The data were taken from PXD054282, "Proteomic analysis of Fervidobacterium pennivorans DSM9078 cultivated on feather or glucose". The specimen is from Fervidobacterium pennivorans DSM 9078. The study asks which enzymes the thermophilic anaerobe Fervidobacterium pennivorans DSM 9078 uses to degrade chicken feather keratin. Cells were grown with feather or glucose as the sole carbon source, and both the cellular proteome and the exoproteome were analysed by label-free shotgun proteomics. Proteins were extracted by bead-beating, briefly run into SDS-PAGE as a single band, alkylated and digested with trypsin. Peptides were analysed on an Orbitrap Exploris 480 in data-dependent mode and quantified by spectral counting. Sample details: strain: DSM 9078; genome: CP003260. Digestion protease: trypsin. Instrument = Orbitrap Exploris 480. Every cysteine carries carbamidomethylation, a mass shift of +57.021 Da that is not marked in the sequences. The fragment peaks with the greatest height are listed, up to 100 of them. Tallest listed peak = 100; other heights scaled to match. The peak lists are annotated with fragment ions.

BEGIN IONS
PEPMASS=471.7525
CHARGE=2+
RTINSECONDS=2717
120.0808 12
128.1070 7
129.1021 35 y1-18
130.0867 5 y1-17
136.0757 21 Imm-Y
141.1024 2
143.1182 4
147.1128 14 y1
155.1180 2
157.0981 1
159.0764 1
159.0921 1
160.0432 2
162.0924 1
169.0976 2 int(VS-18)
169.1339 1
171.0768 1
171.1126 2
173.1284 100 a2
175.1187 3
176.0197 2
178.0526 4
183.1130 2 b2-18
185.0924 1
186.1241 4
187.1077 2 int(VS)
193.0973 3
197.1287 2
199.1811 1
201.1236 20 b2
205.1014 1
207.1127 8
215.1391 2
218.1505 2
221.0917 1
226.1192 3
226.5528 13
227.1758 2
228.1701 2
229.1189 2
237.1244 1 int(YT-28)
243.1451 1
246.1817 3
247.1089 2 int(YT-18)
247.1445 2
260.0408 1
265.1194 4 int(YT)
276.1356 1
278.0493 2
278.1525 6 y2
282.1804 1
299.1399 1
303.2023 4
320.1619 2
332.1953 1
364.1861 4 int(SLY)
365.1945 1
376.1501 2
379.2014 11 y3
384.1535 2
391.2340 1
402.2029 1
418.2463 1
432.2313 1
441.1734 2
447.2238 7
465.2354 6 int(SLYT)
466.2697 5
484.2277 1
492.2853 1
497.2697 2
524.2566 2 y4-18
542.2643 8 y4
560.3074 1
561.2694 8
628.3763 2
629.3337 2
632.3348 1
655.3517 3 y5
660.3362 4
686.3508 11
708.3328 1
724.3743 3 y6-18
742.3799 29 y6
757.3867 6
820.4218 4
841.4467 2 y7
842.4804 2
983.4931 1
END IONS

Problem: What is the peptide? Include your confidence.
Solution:
* TVSLYTMK (99%)

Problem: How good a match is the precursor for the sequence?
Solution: The expected m/z is 471.7519, making the error +1.3 ppm.

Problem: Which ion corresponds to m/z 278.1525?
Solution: The signal at m/z 278.1525 is annotated y2: the last 2 residues (MK), charge 1+.

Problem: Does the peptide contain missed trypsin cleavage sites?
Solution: No missed sites.

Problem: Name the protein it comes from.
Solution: Phenylalanine--tRNA ligase beta subunit (pheT, H9UCZ5), residues 600 to 607.